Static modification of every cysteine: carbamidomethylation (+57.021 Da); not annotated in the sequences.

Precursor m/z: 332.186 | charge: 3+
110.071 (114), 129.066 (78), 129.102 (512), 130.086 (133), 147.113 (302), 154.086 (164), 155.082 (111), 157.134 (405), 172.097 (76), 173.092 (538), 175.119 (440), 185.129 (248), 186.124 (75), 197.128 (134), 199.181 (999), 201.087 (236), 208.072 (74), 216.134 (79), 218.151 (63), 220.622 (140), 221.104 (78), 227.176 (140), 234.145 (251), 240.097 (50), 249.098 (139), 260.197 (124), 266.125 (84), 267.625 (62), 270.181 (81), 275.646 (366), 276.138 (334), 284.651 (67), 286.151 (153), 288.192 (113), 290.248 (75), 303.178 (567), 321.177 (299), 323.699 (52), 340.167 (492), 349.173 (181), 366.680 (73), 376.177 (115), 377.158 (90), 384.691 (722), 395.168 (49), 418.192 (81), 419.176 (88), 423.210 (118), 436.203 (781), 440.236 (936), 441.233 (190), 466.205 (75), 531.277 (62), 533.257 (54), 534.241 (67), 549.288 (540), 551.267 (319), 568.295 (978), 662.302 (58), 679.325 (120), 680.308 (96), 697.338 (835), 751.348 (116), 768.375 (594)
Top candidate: LLAEQHQR
Certainty: very strong
Chemical formula: C42H71N15O13
Theoretical neutral mass: 993.5356 Da
Cleavages seen: 7 of 7
Protein: SWI/SNF-related matrix-associated actin-dependent regulator of chromatin subfamily A-like protein 1 (SMARCAL1, Q9NZC9)
Order not fixed by the main ion series: none
Fragment assignments:
ion	m/z
Imm-H	110.071
internal LA-CO	157.134
internal AE-CO	173.092
y1	175.119
internal LA	185.129
a2	199.181
internal AE	201.087
y3 2+	220.622
b2	227.176
internal QH	266.125
y4-NH3 2+	276.138
y4 2+	284.651
y2-NH3	286.151
y2	303.178
y5-H2O 2+	340.167
y5 2+	349.173
y6-NH3 2+	376.177
internal EQH-H2O	377.158
y6 2+	384.691
internal EQH	395.168
y3-NH3	423.210
y3	440.236
y7 2+	441.233
internal AEQH	466.205
y4-NH3	551.267
y4	568.295
y5-H2O	679.325
y5-NH3	680.308
y5	697.338
y6-NH3	751.348
y6	768.375

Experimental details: The biological source of the sample is Homo sapiens. The sample: clinical group: histologically normal; time: adult; material: pancreas; extract: basic reversed-phase peptide fractionation; method: basic reversed-phase fractionation, LTQ Orbitrap Elite; fraction: 03. The sample was digested using trypsin. Ions fragmented via HCD.